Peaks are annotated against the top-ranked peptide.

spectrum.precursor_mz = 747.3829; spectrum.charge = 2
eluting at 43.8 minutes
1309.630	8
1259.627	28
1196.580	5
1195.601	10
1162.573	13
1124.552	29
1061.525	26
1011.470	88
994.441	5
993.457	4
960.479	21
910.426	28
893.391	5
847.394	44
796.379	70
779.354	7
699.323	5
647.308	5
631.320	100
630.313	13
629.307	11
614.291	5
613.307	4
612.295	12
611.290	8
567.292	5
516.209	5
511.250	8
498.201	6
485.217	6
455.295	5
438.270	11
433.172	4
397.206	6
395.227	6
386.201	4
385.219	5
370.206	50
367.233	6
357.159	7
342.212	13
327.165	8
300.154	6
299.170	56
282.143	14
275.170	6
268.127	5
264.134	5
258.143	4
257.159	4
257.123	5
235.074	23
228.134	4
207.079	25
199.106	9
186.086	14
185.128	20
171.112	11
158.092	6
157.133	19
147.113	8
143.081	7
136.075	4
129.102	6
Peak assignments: {"y1": 147.11, "y3": 397.21, "y4": 511.25, "y5": 612.30, "y6": 699.32, "y7": 796.38, "y8": 910.43, "y9": 1011.47, "y10": 1124.55, "y12": 1309.63, "b2": 185.13, "b3": 299.17, "b4": 370.21, "y1-H2O": 129.10, "y7-NH3": 779.35, "y8-NH3": 893.39, "y9-H2O": 993.46, "y9-NH3": 994.44, "b3-NH3": 282.14, "a2": 157.13, "a4": 342.21, "int(NA-CO)": 158.09, "int(NA)": 186.09, "int(LN)": 228.13, "immonium Y": 136.08}
Candidate peptides:
#1 ALNAITNPSTNSYK (99%)
Modifications: none
Chemical formula: C64H104N18O23
Calculated mass: 1492.7522 Da
Precursor mass error: -0.6 ppm
Backbone bonds with an ion: 11 of 13
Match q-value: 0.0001
Protein: Glutamine synthetase (glnAv, Q9KNJ2)
Position in protein: 308-321
Precursor neutral mass: 1492.751 Da

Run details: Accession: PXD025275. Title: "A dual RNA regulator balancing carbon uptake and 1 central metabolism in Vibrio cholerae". Sample: Vibrio cholerae O1 biovar El Tor str. N16961. Sample details: material: cell lysate immunoprecipitate; genotype: wild type with SPA-tagged vcdP over-expression plasmid; treatment: anti-FLAG pull-down; medium: LB; time: mid-log phase. The proteins were cleaved with trypsin. Peptides were fragmented with HCD and the spectra were recorded on Q Exactive Plus.